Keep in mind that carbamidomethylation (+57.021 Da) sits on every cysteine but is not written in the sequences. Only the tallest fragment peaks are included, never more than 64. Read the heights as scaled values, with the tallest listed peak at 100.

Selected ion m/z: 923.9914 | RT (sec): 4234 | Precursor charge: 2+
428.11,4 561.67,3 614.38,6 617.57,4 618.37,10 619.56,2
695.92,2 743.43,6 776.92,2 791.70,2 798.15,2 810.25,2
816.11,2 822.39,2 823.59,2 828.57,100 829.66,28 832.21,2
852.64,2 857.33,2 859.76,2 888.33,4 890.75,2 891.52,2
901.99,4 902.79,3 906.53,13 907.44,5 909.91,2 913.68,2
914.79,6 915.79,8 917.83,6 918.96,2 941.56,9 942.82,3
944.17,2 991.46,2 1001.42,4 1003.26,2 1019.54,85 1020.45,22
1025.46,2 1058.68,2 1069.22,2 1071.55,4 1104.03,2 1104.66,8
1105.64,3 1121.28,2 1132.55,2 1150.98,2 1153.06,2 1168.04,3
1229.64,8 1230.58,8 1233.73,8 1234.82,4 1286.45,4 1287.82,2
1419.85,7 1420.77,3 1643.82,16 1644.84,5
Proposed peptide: DIQAWEYIPLGPFLGK [high, 99%]
Modified residues: none | Calculated mass: 1845.9665 Da | Precursor error: +0.9 ppm | Intensity explained: 77% | Bond coverage: 7 of 15 | Neutral mass: 1845.968 Da
Ions assigned: 428.11 = b4 | 614.38 = b5 | 617.57 = y11++ | 618.37 = y6 | 619.56 = y6 isotope | 743.43 = b6 | 828.57 = y8 | 829.66 = y8 isotope | 888.33 = b7-H2O | 906.53 = b7 | 907.44 = b7 isotope | 941.56 = y9 | 1001.42 = b8-H2O | 1019.54 = b8 | 1020.45 = b8 isotope | 1104.66 = y10 | 1105.64 = y10 isotope | 1229.64 = b10 | 1233.73 = y11 | 1234.82 = y11 isotope | 1419.85 = y12 | 1420.77 = y12 isotope | 1643.82 = b14 | 1644.84 = b14 isotope

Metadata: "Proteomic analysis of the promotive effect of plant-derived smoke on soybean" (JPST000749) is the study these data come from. The sample: organism: Glycine max (soybean). The proteins were cleaved with trypsin. Data acquired on LTQ Orbitrap. Fragments were measured at unit resolution, so match them within 0.5 m/z.